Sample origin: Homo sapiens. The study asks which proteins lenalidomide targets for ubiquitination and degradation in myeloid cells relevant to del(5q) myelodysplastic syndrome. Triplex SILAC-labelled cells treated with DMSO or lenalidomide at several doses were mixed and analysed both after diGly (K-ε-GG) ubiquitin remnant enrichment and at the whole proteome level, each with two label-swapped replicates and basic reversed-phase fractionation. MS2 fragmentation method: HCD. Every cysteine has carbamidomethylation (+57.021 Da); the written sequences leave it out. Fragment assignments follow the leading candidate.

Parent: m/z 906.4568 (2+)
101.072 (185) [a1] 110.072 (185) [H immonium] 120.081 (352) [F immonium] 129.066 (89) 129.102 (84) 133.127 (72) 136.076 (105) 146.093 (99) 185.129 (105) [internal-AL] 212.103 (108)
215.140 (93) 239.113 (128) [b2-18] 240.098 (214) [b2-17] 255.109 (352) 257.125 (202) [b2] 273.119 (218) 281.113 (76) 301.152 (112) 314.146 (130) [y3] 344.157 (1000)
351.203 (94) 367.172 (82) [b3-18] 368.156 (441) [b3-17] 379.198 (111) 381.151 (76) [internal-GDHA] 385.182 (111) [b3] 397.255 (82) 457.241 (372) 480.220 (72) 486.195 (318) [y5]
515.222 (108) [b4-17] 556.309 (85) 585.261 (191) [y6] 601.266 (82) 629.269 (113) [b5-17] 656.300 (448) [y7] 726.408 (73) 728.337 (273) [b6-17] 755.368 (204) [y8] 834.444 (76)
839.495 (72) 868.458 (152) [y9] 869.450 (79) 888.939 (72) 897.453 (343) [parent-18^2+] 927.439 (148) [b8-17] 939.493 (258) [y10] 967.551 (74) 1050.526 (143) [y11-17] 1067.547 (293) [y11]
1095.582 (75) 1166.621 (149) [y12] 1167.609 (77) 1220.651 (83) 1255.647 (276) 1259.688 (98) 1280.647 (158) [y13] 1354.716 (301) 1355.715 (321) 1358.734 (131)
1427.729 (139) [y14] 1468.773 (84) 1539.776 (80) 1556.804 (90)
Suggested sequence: QQQFNVQALVAVGDHAS [secure, 99%]
Chemical formula: C78H122N24O26 | Calculated monoisotopic mass: 1810.8962 Da | Intensity explained: 51% | Protein: Aspartate--tRNA ligase, cytoplasmic (DARS1, P14868) | Protein's organism: Homo sapiens | Order not shown by the fragments: G13-D14, H15-S17